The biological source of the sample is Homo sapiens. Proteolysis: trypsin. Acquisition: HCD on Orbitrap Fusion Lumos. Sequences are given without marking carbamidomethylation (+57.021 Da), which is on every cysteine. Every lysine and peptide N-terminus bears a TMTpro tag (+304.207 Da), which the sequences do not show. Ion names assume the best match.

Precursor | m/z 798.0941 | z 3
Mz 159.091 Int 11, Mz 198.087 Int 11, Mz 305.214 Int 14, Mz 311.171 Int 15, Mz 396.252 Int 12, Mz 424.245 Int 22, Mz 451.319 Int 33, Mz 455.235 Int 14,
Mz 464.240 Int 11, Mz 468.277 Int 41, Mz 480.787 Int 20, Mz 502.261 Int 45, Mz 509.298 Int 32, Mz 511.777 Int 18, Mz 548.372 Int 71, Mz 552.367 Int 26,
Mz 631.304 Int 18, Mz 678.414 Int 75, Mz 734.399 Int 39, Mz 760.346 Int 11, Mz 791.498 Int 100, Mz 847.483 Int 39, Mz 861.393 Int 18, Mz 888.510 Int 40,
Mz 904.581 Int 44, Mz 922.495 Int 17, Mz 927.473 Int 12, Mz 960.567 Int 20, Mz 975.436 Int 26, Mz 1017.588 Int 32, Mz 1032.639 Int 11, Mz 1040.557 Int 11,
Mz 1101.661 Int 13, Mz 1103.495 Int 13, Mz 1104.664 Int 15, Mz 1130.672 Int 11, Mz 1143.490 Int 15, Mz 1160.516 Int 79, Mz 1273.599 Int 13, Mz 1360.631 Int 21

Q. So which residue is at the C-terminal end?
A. R, arginine.

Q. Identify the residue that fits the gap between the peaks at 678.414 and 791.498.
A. Observed 113.084, residue mass 113.084, matched to leucine or isoleucine (L/I).

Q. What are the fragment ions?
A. 791.498 is b4 | 1160.516 is y10 | 678.414 is b3 | 502.261 is y4 | 904.581 is b5 | 468.277 is b1 | 975.436 is y8 | 1360.631 is y12 | 631.304 is y5 | 861.393 is y7 | 1143.490 is y10-NH3 | 305.214 is intact tag | 1101.661 is b7-H2O | 1103.495 is y9 | 1273.599 is y11 | 760.346 is y6 | 1032.639 is b6

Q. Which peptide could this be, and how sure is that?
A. YPLLLQSIGQNTEEPTER
Posterior probability: 0.99